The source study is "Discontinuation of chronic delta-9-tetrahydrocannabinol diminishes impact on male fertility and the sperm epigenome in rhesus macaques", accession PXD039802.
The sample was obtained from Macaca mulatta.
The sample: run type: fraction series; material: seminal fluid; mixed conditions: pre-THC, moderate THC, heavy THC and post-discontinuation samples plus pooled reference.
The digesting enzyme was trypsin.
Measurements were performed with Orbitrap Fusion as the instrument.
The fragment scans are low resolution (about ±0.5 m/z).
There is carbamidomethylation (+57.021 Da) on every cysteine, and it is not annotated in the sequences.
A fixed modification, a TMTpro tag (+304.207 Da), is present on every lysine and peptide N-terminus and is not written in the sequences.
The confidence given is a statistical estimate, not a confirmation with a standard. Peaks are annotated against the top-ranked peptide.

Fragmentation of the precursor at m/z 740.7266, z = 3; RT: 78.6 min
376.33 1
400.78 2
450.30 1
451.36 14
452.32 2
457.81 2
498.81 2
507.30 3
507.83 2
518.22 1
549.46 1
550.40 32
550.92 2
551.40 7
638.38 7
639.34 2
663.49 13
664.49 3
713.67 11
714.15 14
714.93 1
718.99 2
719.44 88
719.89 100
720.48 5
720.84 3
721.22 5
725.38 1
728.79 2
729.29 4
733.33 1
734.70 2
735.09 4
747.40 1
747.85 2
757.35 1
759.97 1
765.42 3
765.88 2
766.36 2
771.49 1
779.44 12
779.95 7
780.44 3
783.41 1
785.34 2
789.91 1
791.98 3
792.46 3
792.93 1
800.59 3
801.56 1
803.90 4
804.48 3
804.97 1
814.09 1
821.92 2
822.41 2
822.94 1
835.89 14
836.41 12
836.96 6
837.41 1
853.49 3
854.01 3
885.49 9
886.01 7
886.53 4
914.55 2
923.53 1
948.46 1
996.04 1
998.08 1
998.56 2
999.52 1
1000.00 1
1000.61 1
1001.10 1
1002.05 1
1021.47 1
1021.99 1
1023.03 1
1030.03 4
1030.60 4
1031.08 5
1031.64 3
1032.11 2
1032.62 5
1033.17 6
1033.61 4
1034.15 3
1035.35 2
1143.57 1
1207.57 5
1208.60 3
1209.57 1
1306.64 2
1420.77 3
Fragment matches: y1 +K = 451.36, y2 +V = 550.40, y3 +L = 663.49, y4 +H = 800.59, y4^2+ = 400.78, y5 +N = 914.55, y5^2+ = 457.81, y11^2+ = 791.98, b3 +AFD = 638.38, b8 = 1207.57, b10 +VN = 1420.77, b11^2+ +H = 779.44, b12^2+ +L = 835.89, b13^2+ +V = 885.49, y1 13C = 452.32, b3 13C = 639.34, y3 13C = 664.49, y4 13C = 801.56, b8 13C = 1208.60
Sequence: AFDM(+15.99)YSGDVNHLVK 99%
Modified residues: oxidation on M4
Formula: C87[13C]14H156N20[15N]4O29S
Calculated monoisotopic mass: 2219.1542 Da
Share of listed intensity explained: 25%
Backbone bonds with an ion: 7 of 13
Precursor neutral mass: 2219.158 Da